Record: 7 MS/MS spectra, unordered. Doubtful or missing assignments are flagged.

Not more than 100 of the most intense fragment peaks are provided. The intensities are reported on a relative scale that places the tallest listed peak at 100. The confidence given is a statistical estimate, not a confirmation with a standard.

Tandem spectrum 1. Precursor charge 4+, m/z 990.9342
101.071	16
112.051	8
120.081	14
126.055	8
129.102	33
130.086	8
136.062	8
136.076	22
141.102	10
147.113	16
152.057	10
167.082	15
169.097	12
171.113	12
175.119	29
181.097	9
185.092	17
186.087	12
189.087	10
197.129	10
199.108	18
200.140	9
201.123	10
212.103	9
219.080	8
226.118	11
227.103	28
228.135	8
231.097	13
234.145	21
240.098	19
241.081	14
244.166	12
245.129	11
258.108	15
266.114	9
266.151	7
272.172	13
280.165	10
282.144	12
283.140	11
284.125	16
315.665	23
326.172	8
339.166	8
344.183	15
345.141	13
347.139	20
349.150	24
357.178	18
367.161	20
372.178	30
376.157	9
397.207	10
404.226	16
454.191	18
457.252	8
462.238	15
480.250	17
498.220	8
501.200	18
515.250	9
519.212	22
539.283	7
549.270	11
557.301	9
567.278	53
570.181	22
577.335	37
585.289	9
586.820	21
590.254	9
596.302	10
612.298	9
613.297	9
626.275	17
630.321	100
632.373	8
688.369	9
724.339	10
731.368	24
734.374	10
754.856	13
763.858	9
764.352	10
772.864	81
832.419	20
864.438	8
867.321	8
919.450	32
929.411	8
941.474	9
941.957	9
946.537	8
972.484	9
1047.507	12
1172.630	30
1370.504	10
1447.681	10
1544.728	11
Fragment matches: y1 +R = 175.119 | y3 +QT = 404.226 | y5 +PE = 630.321 | y5++ = 315.665 | y6 +T = 731.368 | y7 +T = 832.419 | y8 +S = 919.450 | y9 +Q = 1047.507 | y13 = 1447.681 | y13++ = 724.339 | y14 +P = 1544.728 | y14++ = 772.864 | b2 +ST = 189.087 | b5 +S(+79.97)VD = 570.181 | y5-NH3 = 613.297 | y14-H2O++ = 763.858 | y14-NH3++ = 764.352 | b3-H3PO4 = 258.108 | b4-H3PO4 = 357.178 | b6-H3PO4 = 585.289 | internal-PPS = 282.144 | internal-DLP = 326.172 | internal-ITE = 344.183 | internal-TEN = 345.141 | internal-YAN = 349.150 | internal-YANI = 462.238 | internal-PPSSE = 498.220 | internal-PSLGQE = 612.298 | internal-PPSSEQ = 626.275 | immonium Q = 101.071 | immonium Y = 136.076
Assignment: STS(+79.97)VDLPSLGQEGMEYANITENPPSSEQSTTPEQTR (prob. 0.65); alternatively S(+79.97)TSVDLPSLGQEGMEYANITENPPSSEQSTTPEQTR (prob. 0.10); alternatively STSVDLPS(+79.97)LGQEGMEYANITENPPSSEQSTTPEQTR (prob. 0.05); alternatively ST(+79.97)SVDLPSLGQEGMEYANITENPPSSEQSTTPEQTR (prob. 0.05)
Organism: Neurospora crassa

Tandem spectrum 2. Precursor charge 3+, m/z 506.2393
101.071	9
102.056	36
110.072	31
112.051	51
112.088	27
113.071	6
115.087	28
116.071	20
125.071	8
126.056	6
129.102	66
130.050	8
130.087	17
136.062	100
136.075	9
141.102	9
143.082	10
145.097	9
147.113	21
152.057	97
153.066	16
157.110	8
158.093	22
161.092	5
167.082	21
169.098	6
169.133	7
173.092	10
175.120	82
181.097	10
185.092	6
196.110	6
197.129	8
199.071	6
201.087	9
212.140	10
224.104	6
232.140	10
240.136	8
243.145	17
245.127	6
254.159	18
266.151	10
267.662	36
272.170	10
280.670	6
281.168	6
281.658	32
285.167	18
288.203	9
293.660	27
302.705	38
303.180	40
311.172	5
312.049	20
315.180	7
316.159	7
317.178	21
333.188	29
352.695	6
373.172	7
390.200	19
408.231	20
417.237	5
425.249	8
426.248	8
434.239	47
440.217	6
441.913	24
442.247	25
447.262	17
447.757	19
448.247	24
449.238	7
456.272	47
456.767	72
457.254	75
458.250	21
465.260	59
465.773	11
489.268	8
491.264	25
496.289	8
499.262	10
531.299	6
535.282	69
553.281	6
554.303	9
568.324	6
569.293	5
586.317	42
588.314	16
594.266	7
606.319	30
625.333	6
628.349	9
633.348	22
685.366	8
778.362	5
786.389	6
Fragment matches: y1 +R = 175.120 | y2 +G = 232.140 | y3 +T = 333.188 | y4 +T = 434.239 | y5 +T = 535.282 | y6 +A = 606.319 | b2 +KN = 243.145 | b5 +S(+79.97)IA = 594.266 | y1-H2O = 157.110 | y1-NH3 = 158.093 | y3-H2O = 315.180 | y3-NH3 = 316.159 | y6-H2O = 588.314 | b2-H2O++ = 113.071 | b4-H3PO4 = 425.249 | b5-H3PO4 = 496.289 | b6-H3PO4 = 625.333 | immonium E = 102.056 | immonium R-NH3 = 112.088
Assignment: KNS(+79.97)IAESTATTTGR (prob. 0.90); alternatively KNSIAES(+79.97)TATTTGR (prob. 0.05)
PTMs: phosphorylation on S3 | Mass error: +2.0 ppm | Organism: Neurospora crassa

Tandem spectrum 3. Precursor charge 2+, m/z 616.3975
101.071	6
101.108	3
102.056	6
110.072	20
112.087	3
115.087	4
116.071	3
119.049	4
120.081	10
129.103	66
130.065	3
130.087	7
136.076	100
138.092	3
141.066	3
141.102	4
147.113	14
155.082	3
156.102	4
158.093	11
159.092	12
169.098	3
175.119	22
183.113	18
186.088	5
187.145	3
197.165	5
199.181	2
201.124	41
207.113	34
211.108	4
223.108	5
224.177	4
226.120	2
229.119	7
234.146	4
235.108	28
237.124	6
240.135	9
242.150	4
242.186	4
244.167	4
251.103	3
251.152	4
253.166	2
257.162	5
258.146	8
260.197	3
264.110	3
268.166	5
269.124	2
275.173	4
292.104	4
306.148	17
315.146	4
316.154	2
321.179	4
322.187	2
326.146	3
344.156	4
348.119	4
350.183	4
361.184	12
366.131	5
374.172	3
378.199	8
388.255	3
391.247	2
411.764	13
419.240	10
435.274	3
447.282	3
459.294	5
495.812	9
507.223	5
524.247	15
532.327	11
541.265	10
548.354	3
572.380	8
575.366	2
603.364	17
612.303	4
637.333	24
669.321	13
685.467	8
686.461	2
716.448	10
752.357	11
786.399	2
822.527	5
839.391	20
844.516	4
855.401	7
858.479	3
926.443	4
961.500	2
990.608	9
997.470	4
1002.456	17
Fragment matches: y1 +K = 147.113 | y2 +Q = 275.173 | y3 +L = 388.255 | y4 +A = 459.294 | y5 +L = 572.380 | y6 +L = 685.467 | y7 +H = 822.527 | y7++ = 411.764 | y8++ +A = 447.282 | y9 +P = 990.608 | y9++ = 495.812 | b2 +KL = 242.186 | y1-H2O = 129.103 | y1-NH3 = 130.087 | y2-H2O = 257.162 | y2-NH3 = 258.146 | b2-H2O = 224.177 | a1 = 101.108 | immonium Q = 101.071 | immonium H = 110.072
Assignment: KLPAHLLALQK (prob. 0.90)
PTMs: none | Mass error: -0.6 ppm | Organism: Neurospora crassa

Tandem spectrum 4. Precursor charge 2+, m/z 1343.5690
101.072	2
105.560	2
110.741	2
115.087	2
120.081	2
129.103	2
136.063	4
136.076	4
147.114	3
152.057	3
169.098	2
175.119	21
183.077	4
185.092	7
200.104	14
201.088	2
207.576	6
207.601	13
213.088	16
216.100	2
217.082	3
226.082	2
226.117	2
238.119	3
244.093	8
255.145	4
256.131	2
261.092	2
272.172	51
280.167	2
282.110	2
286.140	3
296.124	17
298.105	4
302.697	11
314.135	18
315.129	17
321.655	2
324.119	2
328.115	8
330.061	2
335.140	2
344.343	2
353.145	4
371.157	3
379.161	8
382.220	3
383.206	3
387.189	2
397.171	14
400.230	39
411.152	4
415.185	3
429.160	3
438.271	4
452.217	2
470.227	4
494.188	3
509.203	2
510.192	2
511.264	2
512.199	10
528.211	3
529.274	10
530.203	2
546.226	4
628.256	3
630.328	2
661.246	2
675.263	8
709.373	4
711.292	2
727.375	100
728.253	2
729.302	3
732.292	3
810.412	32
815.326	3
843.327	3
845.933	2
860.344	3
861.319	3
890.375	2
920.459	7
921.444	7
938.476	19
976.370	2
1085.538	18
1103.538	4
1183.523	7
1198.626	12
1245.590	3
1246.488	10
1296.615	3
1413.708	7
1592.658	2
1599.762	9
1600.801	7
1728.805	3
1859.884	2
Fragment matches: y1 +R = 175.119 | y2 +P = 272.172 | y3 +Q = 400.230 | y4 +E = 529.274 | y5 +T = 630.328 | y6 +P = 727.375 | y9 +FQT(+79.97) = 1183.523 | y10 +L = 1296.615 | b2 +AQ = 200.104 | b3 +D = 315.129 | b6 +PDT = 628.256 | b7 +T = 729.302 | b8 +M = 860.344 | y2-NH3 = 255.145 | y3-H2O = 382.220 | y3-NH3 = 383.206 | y4-H2O = 511.264 | y6-H2O = 709.373 | y7-H3PO4 = 810.412 | y7-H2O = 890.375 | y8-H3PO4 = 938.476 | y9-H3PO4 = 1085.538 | y10-H3PO4 = 1198.626 | y12-H3PO4 = 1413.708 | y14-H3PO4 = 1599.762 | y15-H3PO4 = 1728.805 | y16-H3PO4 = 1859.884 | b2-NH3 = 183.077 | b3-NH3 = 298.105 | b5-H2O = 509.203 | b5-NH3 = 510.192 | b7-H2O = 711.292 | b8-NH3 = 843.327 | internal-DP-CO = 185.092 | internal-DP = 213.088 | internal-SQ = 216.100 | internal-DT = 217.082 | internal-QP = 226.117 | internal-QD = 244.093 | internal-ME = 261.092 | internal-PDT-H2O = 296.124 | internal-PDT = 314.135 | internal-DPD = 328.115 | internal-PDTT = 415.185 | internal-DPDT = 429.160 | internal-PDTTM = 546.226 | internal-PDTTME = 675.263 | immonium Q = 101.072 | immonium F = 120.081
Assignment: AQDPDTTMEGESQLFQT(+79.97)PTEQPR (prob. 0.99)
PTMs: phosphorylation on T17 | Mass error: -1.2 ppm | Organism: Neurospora crassa

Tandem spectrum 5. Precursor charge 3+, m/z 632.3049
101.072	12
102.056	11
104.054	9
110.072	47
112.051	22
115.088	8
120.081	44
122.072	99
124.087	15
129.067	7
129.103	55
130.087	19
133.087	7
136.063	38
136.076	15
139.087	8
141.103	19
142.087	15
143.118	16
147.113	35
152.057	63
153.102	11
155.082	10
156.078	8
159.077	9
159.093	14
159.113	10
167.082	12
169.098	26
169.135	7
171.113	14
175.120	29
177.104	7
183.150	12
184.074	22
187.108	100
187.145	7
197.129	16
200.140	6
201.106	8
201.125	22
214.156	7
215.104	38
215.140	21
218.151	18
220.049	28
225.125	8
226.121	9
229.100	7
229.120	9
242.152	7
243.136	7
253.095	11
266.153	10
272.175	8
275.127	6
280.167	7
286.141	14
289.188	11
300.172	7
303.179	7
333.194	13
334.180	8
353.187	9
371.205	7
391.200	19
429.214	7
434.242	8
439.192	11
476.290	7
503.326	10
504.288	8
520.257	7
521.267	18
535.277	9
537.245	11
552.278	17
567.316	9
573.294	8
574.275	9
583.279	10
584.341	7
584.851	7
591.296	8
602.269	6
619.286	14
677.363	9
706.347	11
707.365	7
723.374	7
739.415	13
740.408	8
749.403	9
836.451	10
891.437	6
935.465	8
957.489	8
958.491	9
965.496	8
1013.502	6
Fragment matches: y1 +K = 147.113 | y2 +W = 333.194 | y3 +T = 434.242 | y4 +S = 521.267 | y6 +GV = 677.363 | y9 +GSN = 935.465 | b2 +QL = 242.152 | b5 +S(+79.97)PL = 619.286 | y1-H2O = 129.103 | y1-NH3 = 130.087 | b2-NH3 = 225.125 | b5-NH3 = 602.269 | b7-H3PO4 = 749.403 | a1 = 101.072 | a2 = 214.156 | a5 = 591.296 | immonium M = 104.054 | immonium W = 159.093
Assignment: QLS(+79.97)PLPMLGSNGVSTWK (prob. 0.90)
PTMs: phosphorylation on S3 | Mass error: -6.9 ppm | Organism: Neurospora crassa

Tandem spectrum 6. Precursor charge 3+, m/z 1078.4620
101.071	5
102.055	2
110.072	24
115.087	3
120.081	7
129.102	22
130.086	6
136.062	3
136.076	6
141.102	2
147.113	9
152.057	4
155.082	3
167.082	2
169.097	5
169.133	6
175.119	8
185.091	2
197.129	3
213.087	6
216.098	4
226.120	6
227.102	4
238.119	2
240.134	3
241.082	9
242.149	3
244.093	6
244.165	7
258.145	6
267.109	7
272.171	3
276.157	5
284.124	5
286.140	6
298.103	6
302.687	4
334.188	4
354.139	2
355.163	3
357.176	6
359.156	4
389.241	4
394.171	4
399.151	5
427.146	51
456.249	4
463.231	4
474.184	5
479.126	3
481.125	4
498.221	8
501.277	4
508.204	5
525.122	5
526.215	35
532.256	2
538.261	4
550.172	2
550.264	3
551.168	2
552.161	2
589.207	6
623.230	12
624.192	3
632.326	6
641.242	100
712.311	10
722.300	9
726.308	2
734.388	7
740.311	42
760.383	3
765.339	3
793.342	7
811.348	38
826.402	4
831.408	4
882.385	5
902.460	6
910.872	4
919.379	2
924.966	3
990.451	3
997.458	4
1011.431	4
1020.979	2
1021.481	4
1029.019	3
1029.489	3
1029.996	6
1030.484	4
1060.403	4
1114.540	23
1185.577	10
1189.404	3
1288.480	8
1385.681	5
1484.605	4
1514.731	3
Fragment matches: y1 +K = 147.113 | y2 +E = 276.157 | y3 +I = 389.241 | y5 +NE = 632.326 | y6 +Q = 760.383 | y8 +AA = 902.460 | y10 +PD = 1114.540 | y11 +A = 1185.577 | y13 +SL = 1385.681 | y14 +E = 1514.731 | y15++ +H = 826.402 | b3 +KDD = 359.156 | b4 +D = 474.184 | b5 +D = 589.207 | y1-H2O = 129.102 | y1-NH3 = 130.086 | y2-H2O = 258.145 | y19-NH3++ = 1029.996 | b2-H2O = 226.120 | b2-NH3 = 227.102 | b11-H3PO4 = 1189.404 | b12-H3PO4 = 1288.480 | b14-H3PO4 = 1484.605 | b17-H3PO4++ = 919.379 | b19-H3PO4++ = 1011.431 | internal-APD = 284.124 | internal-PVH = 334.188 | internal-HES = 354.139 | internal-APDA = 355.163 | internal-NEI = 357.176 | internal-PVHE = 463.231 | internal-PVHES = 550.264 | immonium Q = 101.071 | immonium E = 102.055 | immonium H = 110.072
Assignment: KDDDDS(+79.97)ESADEVPVHESLAPDAAQNEIEK (prob. 0.60); alternatively KDDDDSES(+79.97)ADEVPVHESLAPDAAQNEIEK (prob. 0.35)
Organism: Neurospora crassa

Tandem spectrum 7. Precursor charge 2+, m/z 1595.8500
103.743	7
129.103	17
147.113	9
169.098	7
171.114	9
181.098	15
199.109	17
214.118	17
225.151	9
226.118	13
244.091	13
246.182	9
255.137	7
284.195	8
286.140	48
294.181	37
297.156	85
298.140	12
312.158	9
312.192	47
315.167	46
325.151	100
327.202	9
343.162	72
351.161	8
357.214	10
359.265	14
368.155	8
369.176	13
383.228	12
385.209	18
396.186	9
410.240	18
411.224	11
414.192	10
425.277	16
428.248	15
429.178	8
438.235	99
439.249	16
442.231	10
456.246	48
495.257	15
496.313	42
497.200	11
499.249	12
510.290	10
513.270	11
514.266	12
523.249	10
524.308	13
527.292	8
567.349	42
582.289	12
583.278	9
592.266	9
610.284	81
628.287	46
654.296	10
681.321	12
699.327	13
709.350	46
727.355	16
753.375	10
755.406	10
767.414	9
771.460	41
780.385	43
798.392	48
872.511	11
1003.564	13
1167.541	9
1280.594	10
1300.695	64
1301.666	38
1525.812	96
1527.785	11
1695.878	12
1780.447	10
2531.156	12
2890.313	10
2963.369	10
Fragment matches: y1 +K = 147.113 | y2 +V = 246.182 | y3 +L = 359.265 | y7 = 771.460 | y8 +T = 872.511 | y9 +M = 1003.564 | y12 +PAE = 1300.695 | y14 +PQ = 1525.812 | y16 +GL = 1695.878 | b3 +EGG = 244.091 | b4 +V = 343.162 | b5 +L = 456.246 | b6 +G = 513.270 | b7 +D = 628.287 | b8 +V = 727.355 | b9 +A = 798.392 | y1-H2O = 129.103 | b4-H2O = 325.151 | b5-H2O = 438.235 | b6-H2O = 495.257 | b7-H2O = 610.284 | b8-H2O = 709.350 | b9-H2O = 780.385 | a4 = 315.167 | a5 = 428.248 | internal-AP = 169.098 | internal-LG = 171.114 | internal-PT-H2O = 181.098 | internal-PT = 199.109 | internal-GGV = 214.118 | internal-PQ = 226.118 | internal-LGD = 286.140 | internal-PTI-H2O = 294.181 | internal-QPA = 297.156 | internal-PAE = 298.140 | internal-PTI = 312.192 | internal-GGVL = 327.202 | internal-APTI = 383.228 | internal-VLGD = 385.209 | internal-PTIL = 425.277 | internal-PAEM = 429.178 | internal-PTILA = 496.313 | internal-PQPAE = 523.249 | internal-PTILAA = 567.349 | internal-PQPAEM = 654.296
Assignment: EGGVLGDVAPTILAAMGLPQPAEMTGQNLLVK (prob. 0.99)
PTMs: none | Mass error: +2.4 ppm | Organism: Neurospora crassa

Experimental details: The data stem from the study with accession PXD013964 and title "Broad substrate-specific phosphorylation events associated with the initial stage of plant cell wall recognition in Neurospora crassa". The biological material was derived from Neurospora crassa. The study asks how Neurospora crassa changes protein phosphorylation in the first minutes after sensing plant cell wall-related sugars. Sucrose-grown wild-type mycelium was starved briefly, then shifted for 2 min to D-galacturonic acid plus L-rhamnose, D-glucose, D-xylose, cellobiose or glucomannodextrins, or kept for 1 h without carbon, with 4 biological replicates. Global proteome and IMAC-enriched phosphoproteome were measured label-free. Mycelia lysed, reduced, alkylated, trypsin digested, C18 desalted; 200 µg peptides enriched for phosphopeptides by Fe3+-NTA IMAC; label-free LC-MS/MS on Q Exactive (HF) for global and phospho-proteome. Cleaved with trypsin.